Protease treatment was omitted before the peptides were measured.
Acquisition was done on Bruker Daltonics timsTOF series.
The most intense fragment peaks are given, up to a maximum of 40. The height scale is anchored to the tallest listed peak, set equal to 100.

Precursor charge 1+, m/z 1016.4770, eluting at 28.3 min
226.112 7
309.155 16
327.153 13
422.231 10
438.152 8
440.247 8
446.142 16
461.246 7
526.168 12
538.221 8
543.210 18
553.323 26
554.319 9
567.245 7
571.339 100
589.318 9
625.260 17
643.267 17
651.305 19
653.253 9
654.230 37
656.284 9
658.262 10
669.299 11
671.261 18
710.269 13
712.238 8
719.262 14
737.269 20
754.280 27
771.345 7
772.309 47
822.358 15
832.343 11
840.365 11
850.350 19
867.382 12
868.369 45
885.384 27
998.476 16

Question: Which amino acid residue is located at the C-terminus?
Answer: Leucine or isoleucine, written L/I.

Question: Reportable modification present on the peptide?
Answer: No modification to report.

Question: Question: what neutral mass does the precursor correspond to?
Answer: Evaluating 1 × (m/z − 1.00728) gives 1015.470 Da.

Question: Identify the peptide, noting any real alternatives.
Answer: SEDNPQTLL 0.99

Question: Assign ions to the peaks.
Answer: 440.25 = internal PQTL, 446.14 = b4, 526.17 = b5-NH3, 543.21 = b5, 553.32 = y5-H2O, 554.32 = y5-NH3, 571.34 = y5, 643.27 = a6, 653.25 = b6-H2O, 654.23 = b6-NH3, 671.26 = b6, 754.28 = b7-H2O, 772.31 = b7, 867.38 = b8-H2O, 868.37 = b8-NH3, 885.38 = b8, 998.48 = precursor-H2O

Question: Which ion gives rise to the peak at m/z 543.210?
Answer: The ion at m/z 543.210 is b5, corresponding to the first 5 residues (SEDNP), charge 1+.

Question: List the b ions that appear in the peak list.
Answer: b4, b5, b6, b7 and b8.

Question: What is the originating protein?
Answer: ATP-dependent RNA helicase DDX50 (DDX50, Q9BQ39), residues 316 to 324; number of other genes with the same peptide: 1.